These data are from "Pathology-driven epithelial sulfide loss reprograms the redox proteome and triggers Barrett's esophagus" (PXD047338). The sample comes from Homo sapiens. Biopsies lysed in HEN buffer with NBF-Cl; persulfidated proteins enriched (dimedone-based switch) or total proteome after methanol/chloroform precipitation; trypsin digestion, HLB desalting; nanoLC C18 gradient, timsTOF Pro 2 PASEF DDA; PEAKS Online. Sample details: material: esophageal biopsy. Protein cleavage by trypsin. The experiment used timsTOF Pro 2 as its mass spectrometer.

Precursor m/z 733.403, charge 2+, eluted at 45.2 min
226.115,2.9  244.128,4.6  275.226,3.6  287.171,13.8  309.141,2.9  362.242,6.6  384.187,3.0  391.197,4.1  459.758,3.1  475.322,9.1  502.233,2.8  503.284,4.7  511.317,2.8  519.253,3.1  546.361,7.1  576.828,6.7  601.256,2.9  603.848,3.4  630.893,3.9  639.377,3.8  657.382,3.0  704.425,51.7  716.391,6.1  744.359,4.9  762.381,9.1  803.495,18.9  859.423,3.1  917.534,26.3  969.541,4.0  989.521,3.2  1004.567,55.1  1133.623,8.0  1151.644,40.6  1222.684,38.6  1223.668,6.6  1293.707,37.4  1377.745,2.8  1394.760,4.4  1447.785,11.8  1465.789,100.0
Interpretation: ATAAFSNVGTAISKK (very strong)
Chemical formula: C64H108N18O21; Calculated monoisotopic mass: 1464.7936 Da; From protein: Tumor protein D53 (TPD52L1, Q16890); Protein positions: 110-124; Precursor neutral mass: 1464.791 Da; Order not fixed by the main ion series: G9-T10, S13-K15
Fragment matches:
precursor: 1465.789
y10: 1004.567
y7: 704.425
y11: 1151.644
y12: 1222.684
y13: 1293.707
y9: 917.534
y8: 803.495
y4: 475.322
b8: 762.381
y11-H2O: 1133.623
y5: 546.361
y3: 362.242
b8-H2O: 744.359
b3: 244.128
y14: 1394.760
int(TAAF): 391.197
b3-H2O: 226.115
y14-NH3: 1377.745